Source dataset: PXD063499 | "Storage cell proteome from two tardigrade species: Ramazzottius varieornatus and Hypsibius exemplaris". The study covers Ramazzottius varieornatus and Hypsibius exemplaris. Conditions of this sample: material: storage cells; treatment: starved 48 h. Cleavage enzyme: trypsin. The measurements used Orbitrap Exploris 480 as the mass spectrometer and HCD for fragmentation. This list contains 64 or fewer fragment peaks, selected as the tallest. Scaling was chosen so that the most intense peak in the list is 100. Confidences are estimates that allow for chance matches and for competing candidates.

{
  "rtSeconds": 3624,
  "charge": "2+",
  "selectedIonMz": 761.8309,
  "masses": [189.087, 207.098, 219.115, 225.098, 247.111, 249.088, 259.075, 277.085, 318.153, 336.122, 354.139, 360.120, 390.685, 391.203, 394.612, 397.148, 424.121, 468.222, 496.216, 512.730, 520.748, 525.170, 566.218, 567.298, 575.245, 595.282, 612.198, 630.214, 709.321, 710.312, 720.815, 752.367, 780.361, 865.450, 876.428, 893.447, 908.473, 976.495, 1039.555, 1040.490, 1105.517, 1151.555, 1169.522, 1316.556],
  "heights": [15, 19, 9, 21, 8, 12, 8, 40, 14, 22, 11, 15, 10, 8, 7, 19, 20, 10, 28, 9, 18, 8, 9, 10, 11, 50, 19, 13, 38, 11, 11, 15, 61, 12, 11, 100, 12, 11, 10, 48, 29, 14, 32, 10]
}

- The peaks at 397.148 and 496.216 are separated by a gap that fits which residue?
  Measured gap 99.068 versus residue mass 99.068: a match to valine (V).

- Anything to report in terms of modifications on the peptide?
  Reportable modification: yes; oxidation on M10 and oxidation on M12.

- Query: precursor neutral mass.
  Result 1521.647 Da; calc: (m/z − 1.00728) × 2.

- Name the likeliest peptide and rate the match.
  HSGDVVNAIM[+15.9949]EM[+15.9949]TS
Certainty: 99%
Next best: none in contention

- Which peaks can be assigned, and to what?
  893.447 [b9], 780.361 [b8], 595.282 [b6], 1040.490 [b10], 277.085 [M[+15.9949]E internal], 709.321 [b7], 1169.522 [b11], 496.216 [b5], 336.122 [y3-H2O], 225.098 [b2], 424.121 [M[+15.9949]EM[+15.9949] internal], 612.198 [y5-H2O], 207.098 [y2], 397.148 [b4], 520.748 [b10++], 189.087 [y2-H2O], 752.367 [a8], 630.214 [y5], 865.450 [a9], 249.088 [M[+15.9949]T internal], 876.428 [b9-NH3], 354.139 [y3], 390.685 [b8++], 1316.556 [b12], 468.222 [a5], 259.075 [M[+15.9949]E-H2O internal], 525.170 [M[+15.9949]EM[+15.9949]T internal]

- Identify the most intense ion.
  m/z 893.447 is labelled b9, which refers to the first 9 residues (HSGDVVNAI), charge 1+.

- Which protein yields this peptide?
  NAC-A/B domain-containing protein (RvY_00073-1, A0A1D1ULF6, Ramazzottius varieornatus), residues 234 to 247.